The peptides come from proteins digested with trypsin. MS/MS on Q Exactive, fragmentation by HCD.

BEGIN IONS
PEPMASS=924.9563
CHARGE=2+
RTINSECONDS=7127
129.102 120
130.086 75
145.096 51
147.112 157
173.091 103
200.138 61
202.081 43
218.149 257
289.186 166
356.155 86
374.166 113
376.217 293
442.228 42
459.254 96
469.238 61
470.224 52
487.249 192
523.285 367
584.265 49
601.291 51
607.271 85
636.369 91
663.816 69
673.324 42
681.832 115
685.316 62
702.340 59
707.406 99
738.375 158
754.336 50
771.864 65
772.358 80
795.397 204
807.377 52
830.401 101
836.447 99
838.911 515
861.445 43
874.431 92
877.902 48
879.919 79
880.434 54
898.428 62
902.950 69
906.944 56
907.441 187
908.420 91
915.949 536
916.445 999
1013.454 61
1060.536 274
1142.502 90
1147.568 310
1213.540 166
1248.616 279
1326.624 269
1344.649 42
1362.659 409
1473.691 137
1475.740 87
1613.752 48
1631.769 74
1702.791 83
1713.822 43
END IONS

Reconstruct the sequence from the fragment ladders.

From precursor m/z 924.9563 and charge 2+, the neutral mass comes to 1847.898 Da.

y ladder as read from the C-terminus, with water plus a proton (19.018) as the base:
y1 147.112: +128.094 = K
y2 218.149: +71.037 = A
y3 289.186: +71.037 = A
y4 376.217: +87.031 = S
y5 523.285: +147.068 = F
y6 636.369: +113.084 = L/I
y7 707.406: +71.037 = A
y8 836.447: +129.041 = E
y10 1060.536: +224.089 = possibly H + S
y11 1147.568: +87.032 = S
y12 1248.616: +101.048 = T
y13 1362.659: +114.043 = N
y14 1475.740: +113.081 = L/I
The whole peptide (MH+) lies 373.17 above the last y ion, matching a gap that this step does not resolve

For the b series, read from the N-terminus and start from a proton (1.007):
b2 173.091: +172.084 = possibly A + T
b4 374.166: +201.075 = possibly N + S
b5 487.249: +113.083 = L/I
b6 601.291: +114.042 = N
b7 702.340: +101.049 = T
b? 1013.454: +311.114 = a gap that this step does not resolve
b? 1142.502: +129.048 = E
b? 1213.540: +71.038 = A
b? 1326.624: +113.084 = L/I
b? 1473.691: +147.067 = F
b? 1631.769: +158.078 = possibly A + S, or G + T
b? 1702.791: +71.022 = A
What is left from the last b ion to MH+ less water: 128.10 = K

Partial sequence: (172.084 Da)(201.075 Da)LNTS(224.089 Da)EALFSAAK. Each L may be isoleucine.

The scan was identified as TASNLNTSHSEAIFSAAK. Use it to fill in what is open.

172.084 = TA (calculated 172.085)
201.075 = SN (calculated 201.075)
224.089 = HS (calculated 224.091)
Total: 1847.901 Da calculated, 1847.898 Da from the precursor.

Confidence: firm, 99%
Marked peaks:
- 147.11: y1
- 218.15: y2
- 289.19: y3
- 376.22: y4
- 523.29: y5
- 636.37: y6
- 707.41: y7
- 836.45: y8
- 1060.54: y10
- 1147.57: y11
- 1248.62: y12
- 1362.66: y13
- 681.83: y13²⁺
- 1475.74: y14
- 738.38: y14²⁺
- 795.40: y15²⁺
- 838.91: y16²⁺
- 874.43: y17²⁺
- 173.09: b2
- 374.17: b4
- 487.25: b5
- 601.29: b6
- 702.34: b7
- 1013.45: b10
- 1142.50: b11
- 1213.54: b12
- 607.27: b12²⁺
- 1326.62: b13
- 663.82: b13²⁺
- 1473.69: b14
- 1631.77: b16
- 1702.79: b17
- 129.10: y1-H2O
- 130.09: y1-NH3
- 200.14: y2-H2O
- 1344.65: y13-H2O
- 673.32: y13-NH3²⁺
- 830.40: y16-NH3²⁺
- 356.16: b4-H2O
- 469.24: b5-H2O
- 470.22: b5-NH3
- 584.27: b6-NH3
- 685.32: b7-NH3
- 908.42: b9-H2O
- 771.86: b15-H2O²⁺
- 1613.75: b16-H2O
- 807.38: b16-H2O²⁺
- 145.10: a2
- 459.25: a5
- 915.95: precursor-H2O²⁺
- 916.45: precursor-NH3²⁺
- 202.08: int(SN)